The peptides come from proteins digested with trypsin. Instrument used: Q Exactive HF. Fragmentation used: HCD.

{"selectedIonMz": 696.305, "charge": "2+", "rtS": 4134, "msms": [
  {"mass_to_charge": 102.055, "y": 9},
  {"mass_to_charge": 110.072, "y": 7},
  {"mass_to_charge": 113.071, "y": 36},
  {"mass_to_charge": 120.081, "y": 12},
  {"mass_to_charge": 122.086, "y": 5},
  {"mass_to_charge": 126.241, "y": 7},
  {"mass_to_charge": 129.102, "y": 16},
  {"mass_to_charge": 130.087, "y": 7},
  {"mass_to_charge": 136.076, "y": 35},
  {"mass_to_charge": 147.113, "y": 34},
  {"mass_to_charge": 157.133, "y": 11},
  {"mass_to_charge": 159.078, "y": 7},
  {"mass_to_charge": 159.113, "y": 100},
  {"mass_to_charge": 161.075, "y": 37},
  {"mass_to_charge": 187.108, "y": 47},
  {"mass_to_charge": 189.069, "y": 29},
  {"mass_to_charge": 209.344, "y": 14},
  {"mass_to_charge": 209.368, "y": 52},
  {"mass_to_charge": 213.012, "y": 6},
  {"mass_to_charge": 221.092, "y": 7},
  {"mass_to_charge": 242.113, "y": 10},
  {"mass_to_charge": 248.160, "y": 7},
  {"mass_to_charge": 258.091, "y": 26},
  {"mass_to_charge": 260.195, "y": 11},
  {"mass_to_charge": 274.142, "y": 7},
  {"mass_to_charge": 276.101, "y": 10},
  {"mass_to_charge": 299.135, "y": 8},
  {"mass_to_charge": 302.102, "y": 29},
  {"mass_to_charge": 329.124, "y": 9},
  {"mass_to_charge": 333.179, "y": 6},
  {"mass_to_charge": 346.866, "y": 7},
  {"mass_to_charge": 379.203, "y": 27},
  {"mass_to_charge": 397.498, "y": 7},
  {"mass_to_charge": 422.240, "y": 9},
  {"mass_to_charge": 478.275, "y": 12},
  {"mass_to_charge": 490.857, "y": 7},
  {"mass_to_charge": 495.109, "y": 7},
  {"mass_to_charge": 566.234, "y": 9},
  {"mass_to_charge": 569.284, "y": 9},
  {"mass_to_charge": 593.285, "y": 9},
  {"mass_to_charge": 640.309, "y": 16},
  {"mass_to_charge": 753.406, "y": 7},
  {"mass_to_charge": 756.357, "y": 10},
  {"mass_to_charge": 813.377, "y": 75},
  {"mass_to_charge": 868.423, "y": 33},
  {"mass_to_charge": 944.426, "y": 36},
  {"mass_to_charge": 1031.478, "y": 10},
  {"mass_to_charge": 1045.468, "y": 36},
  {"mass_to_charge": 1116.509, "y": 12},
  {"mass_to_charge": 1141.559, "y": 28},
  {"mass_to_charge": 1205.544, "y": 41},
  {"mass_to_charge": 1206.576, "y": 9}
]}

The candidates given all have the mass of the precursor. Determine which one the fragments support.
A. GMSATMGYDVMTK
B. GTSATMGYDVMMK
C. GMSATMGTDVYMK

A

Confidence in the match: 99%
Fragment annotation: y(1)-H2O at 129.10, y(1)-NH3 at 130.09, Y immonium at 136.08, y(1) at 147.11, internal SA at 159.08, a(2) at 161.08, b(2) at 189.07, internal GY at 221.09, y(2) at 248.16, b(3)-H2O at 258.09, b(3) at 276.10, b(4)-H2O at 329.12, y(3) at 379.20, y(4) at 478.28, y(5) at 593.29, y(6) at 756.36, y(7) at 813.38, y(8) at 944.43, y(9) at 1045.47, y(10) at 1116.51
Probable co-eluting peptide: SVSSYDLAM(ox)FQK (2+, m/z 696.33): b(2) at 187.11, b(3) at 274.14, y(3) at 422.24, y(5) at 640.31, y(7) at 868.42, y(10) at 1205.54